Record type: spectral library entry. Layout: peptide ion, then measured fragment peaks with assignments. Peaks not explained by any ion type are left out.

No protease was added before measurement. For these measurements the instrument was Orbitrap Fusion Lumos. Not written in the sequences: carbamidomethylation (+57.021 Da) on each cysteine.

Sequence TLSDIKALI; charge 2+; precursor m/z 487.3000
132.102 7 y1
187.143 100 a2
201.123 3 int. LS
215.138 19 b2
242.185 3 int. IK
245.185 14 y2
313.222 3 int. IKA
316.149 5 int. LSD
417.197 2 b4
426.305 3 y4-H2O
428.248 3 int. DIKA
444.242 5 int. SDIK
444.317 8 y4
557.399 8 y5
672.428 2 y6
711.398 3 b7-H2O
729.413 7 b7
741.451 7 y7-H2O
759.459 36 y7
842.499 3 b8
Certainty: secure, 99%

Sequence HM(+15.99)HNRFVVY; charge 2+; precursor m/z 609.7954
110.071 20 imm(H)
182.081 5 y1
221.103 14 b2-CH4SO
281.149 6 y2
285.101 15 b2
692.300 6 b5
775.371 8 b6-CH4SO
797.427 14 y6
811.373 9 a6
822.343 4 b6-NH3
839.375 26 b6
874.443 37 b7-CH4SO
910.438 28 a7
917.460 4 y7-NH3
921.415 5 b7-NH3
934.487 86 y7
938.437 75 b7
973.511 36 b8-CH4SO
1009.516 10 a8
1017.524 37 y8-CH4SO
1037.506 47 b8
1081.521 23 y8
1218.579 100 precursor
Certainty: secure, 99%